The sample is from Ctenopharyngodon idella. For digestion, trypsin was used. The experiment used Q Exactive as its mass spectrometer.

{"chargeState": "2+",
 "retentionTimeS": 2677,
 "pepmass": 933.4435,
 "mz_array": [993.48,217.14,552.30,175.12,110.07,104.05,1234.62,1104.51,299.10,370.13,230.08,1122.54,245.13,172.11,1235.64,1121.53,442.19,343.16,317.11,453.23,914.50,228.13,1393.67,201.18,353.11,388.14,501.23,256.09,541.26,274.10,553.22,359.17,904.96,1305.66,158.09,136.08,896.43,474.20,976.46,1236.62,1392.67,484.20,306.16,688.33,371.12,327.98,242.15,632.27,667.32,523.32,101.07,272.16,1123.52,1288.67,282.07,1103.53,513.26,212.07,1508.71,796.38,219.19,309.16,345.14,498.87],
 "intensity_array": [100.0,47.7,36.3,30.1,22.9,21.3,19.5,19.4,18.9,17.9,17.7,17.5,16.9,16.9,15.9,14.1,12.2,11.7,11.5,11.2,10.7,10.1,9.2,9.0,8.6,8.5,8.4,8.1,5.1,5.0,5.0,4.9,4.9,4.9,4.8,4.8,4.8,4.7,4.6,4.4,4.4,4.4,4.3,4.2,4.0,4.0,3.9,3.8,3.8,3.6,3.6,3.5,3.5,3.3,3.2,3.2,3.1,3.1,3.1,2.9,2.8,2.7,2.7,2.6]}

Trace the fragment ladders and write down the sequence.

Precursor (2+) at m/z 933.4435: neutral mass 1864.872 Da.

In the y series, reading runs from the C-terminus and begins at water plus a proton (19.018):
y1 175.12: +156.10 = R
y2 306.16: +131.04 = M
y3 453.23: +147.07 = F
y4 552.30: +99.07 = V
y5 667.32: +115.02 = D
y7 896.43: +229.11 = possibly Q + T
y8 993.48: +97.05 = P
y9 1121.53: +128.05 = Q
y10 1234.62: +113.09 = L/I
y11 1305.66: +71.04 = A
y12 1392.67: +87.01 = S
End of the y ladder to MH+: 473.21 = a stretch of undetermined residues

b series from the N-terminal end, starting value H+ (1.007):
b2 245.13: +244.12 = possibly F + P, or L/I + M
b3 359.17: +114.04 = N
b4 474.20: +115.03 = D
b6 632.27: +158.07 = possibly A + S, or G + T

From these steps alone: <244.12>NDSALQP<229.11>DVFMR. L is written for L/I.

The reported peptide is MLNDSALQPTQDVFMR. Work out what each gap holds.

The gap of 244.12 is ML, calculated 244.125.
The gap of 229.11 is TQ, calculated 229.106.
Peptide mass: 1864.881 Da (calculated).

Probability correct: 0.99
What each peak is:
175.12: y1
306.16: y2
453.23: y3
552.30: y4
667.32: y5
896.43: y7
993.48: y8
1121.53: y9
1234.62: y10
1305.66: y11
1392.67: y12
245.13: b2
359.17: b3
474.20: b4
632.27: b6
158.09: y1-NH3
976.46: y8-NH3
1103.53: y9-H2O
1104.51: y9-NH3
688.33: y12-NH3²⁺
217.14: a2
228.13: internal LN
230.08: internal ND
242.15: internal LQ
256.09: internal DSA-H2O
272.16: internal SAL
274.10: internal DSA
299.10: internal NDS-H2O
317.11: internal NDS
343.16: internal LND
345.14: internal TQD
388.14: internal NDSA
442.19: internal PTQD
541.26: internal PTQDV
101.07: immonium Q
104.05: immonium M
1122.54: y9 iso1